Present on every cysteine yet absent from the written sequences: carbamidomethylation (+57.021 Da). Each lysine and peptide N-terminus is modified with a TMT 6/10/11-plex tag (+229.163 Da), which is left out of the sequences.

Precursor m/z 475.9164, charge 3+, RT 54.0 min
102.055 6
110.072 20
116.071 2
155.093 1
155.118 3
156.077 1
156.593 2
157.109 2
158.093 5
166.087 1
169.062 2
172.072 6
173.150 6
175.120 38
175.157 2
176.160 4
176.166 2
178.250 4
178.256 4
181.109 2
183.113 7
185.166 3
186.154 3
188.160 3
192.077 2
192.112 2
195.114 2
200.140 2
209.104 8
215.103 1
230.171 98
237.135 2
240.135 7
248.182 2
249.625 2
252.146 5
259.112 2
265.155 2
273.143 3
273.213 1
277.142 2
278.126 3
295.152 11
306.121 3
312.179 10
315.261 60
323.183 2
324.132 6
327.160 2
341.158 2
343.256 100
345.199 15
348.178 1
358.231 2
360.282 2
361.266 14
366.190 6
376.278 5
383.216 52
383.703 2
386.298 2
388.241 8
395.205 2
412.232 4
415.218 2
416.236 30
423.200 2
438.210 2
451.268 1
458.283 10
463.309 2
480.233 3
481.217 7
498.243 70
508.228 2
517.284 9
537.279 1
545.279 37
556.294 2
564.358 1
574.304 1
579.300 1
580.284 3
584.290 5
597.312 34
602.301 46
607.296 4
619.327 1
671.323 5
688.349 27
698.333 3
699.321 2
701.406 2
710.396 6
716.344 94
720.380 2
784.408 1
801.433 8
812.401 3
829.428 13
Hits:
* DAEGNLVDAHR [firm, 99%]
Modifications: only the fixed ones | Precursor error: +4.4 ppm | Explained intensity: 68% | Backbone bonds with an ion: 10 of 10 | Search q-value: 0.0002 | Residues whose order the peaks leave open: none
Fragment ions: 230.17 [whole tag] | 716.34 [b5] | 498.24 [y4] | 383.22 [y3] | 602.30 [b4] | 175.12 [y1] | 545.28 [b3] | 597.31 [y5] | 416.24 [b2] | 688.35 [a5] | 110.07 [imm. H] | 345.20 [b1] | 829.43 [b6] | 295.15 [y2-NH3] | 312.18 [y2] | 517.28 [a3] | 388.24 [a2] | 801.43 [a6] | 209.10 [AH internal] | 481.22 [y4-NH3] | 172.07 [GN internal] | 102.06 [imm. E] | 324.13 [DAH internal] | 366.19 [y3-NH3] | 710.40 [y6] | 584.29 [b4-H2O] | 158.09 [y1-NH3] | 812.40 [b6-NH3] | 480.23 [y4-H2O] | 698.33 [b5-H2O] | 580.28 [y5-NH3] | 249.63 [y4 2+] | 423.20 [VDAH internal] | 699.32 [b5-NH3] | 181.11 [AH-CO internal] | 156.59 [y2 2+] | 192.11 [y3 2+] | 157.11 [y1-H2O] | 215.10 [VD internal] | 574.30 [a4] | 579.30 [y5-H2O]

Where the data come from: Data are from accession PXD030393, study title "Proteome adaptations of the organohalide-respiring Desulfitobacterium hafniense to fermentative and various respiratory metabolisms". This sample is of Desulfitobacterium hafniense DCB-2 origin. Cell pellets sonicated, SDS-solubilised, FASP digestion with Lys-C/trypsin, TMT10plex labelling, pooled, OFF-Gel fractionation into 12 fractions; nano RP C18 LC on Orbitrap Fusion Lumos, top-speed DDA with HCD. Conditions of this sample: strain: DCB-2; material: cells; extract: OFF-Gel peptide fraction; fraction: 02. The digesting enzyme was trypsin. The mass spectrometer used was Orbitrap Fusion Lumos, with HCD as the fragmentation method.